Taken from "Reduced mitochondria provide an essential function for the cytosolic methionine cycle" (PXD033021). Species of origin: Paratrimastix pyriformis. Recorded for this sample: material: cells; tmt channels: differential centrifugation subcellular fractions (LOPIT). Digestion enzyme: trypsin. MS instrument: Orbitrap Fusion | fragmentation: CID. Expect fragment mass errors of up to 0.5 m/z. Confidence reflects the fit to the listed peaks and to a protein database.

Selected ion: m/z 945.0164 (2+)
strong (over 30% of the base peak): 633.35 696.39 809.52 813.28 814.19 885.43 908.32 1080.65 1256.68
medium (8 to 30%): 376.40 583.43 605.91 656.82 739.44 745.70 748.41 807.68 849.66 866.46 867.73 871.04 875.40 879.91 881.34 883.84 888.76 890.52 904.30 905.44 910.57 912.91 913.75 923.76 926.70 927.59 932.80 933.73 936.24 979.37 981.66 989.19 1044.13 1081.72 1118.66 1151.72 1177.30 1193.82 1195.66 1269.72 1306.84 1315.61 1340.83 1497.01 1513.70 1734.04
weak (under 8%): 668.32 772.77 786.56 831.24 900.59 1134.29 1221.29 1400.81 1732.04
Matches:
1. (+229.16)-YW(+3.99)LITAC(+57.02)DSGIK(+229.16) (0.90)
Precursor mass error: +0.7 ppm
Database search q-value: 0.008
Protein match: Guanine nucleotide-binding protein (PAPYR_234, A0ABQ8UVT2)
Protein's organism: Paratrimastix pyriformis
Precursor neutral mass: 1888.018 Da
Order not fixed by the main ion series: S9-G10
Explained peaks: 376.40 y1; 583.43 b2; 633.35 y4; 668.32 a3; 696.39 b3; 748.41 y5; 809.52 b4; 890.52 y6-H2O; 908.32 y6; 910.57 b5; 936.24 parent-H2O(2+); 979.37 y7; 981.66 b6; 1080.65 y8; 1081.72 y8 M+1; 1193.82 y9; 1256.68 b8; 1306.84 y10; 1400.81 b10; 1497.01 y11; 1513.70 b11